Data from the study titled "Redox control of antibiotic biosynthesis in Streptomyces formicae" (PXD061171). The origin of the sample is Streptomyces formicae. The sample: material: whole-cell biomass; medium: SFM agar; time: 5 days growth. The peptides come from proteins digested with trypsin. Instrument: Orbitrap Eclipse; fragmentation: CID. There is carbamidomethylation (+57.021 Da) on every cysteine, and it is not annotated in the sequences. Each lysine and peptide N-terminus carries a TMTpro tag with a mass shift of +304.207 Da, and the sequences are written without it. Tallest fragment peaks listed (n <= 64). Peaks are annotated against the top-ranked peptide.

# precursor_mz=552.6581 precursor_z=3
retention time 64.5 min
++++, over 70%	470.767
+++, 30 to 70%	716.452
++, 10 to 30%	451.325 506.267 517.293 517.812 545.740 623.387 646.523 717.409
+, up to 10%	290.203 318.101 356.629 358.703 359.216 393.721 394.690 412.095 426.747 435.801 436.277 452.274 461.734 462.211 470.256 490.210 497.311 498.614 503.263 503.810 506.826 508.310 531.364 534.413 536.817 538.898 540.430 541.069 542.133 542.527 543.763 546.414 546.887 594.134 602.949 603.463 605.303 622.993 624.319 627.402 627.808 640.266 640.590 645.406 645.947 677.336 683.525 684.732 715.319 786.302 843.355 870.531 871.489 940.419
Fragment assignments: [(393.721, "y4(2+)"), (451.325, "y1"), (461.734, "y6-18(2+)"), (470.767, "y6(2+)"), (506.267, "y7(2+)"), (623.387, "y3"), (627.402, "b3-18"), (645.406, "b3"), (716.452, "b4"), (870.531, "b6")]
Matches:
1. VLQAPGYDGK | 0.95
PTMs: only the fixed ones | Intensity explained: 51% | Cleavages seen: 5 of 9 | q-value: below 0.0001 | Source protein: Trypsin-like protease (KY5_1984c, A0A291Q5W9) | Residues: 124-133 | Species: Streptomyces formicae | Measured neutral mass: 1654.952 Da